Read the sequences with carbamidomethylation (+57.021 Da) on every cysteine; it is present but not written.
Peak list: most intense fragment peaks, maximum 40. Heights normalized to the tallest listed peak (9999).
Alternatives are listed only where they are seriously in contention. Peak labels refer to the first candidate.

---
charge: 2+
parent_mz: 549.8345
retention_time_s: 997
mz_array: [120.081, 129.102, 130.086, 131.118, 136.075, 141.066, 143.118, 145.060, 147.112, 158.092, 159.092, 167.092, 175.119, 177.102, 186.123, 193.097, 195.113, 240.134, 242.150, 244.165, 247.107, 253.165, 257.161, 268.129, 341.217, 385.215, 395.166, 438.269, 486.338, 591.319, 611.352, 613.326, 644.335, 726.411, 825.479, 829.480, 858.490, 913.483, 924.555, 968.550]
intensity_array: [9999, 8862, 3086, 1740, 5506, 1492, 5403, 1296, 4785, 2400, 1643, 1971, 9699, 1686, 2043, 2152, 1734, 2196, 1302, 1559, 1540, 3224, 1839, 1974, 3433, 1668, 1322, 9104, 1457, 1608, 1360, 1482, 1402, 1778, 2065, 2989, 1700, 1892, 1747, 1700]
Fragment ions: 175.12 y1, 486.34 y4, 829.48 y7, 385.22 b3, 613.33 b5, 726.41 b6, 825.48 b7, 924.56 b8, 158.09 y1-NH3, 257.16 y2-NH3, 968.55 y8-NH3, 253.17 b2-NH3
Candidate peptides:
- IRDVELVVR [0.99]
Modifications: none
Chemical formula: C48H87N15O14
Theoretical neutral mass: 1097.6557 Da
Mass error: -1.1 ppm
Matched intensity: 28%
Bond coverage: 6 of 8
Residues the ladder does not order: I1-R2, V4-E5

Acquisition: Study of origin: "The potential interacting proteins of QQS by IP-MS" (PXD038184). Sample: Arabidopsis thaliana. Sample conditions: material: anthers; time: flower stage 12-15; extract: immunoprecipitate. Proteolytic enzyme: trypsin. Instrument: LTQ, HCD.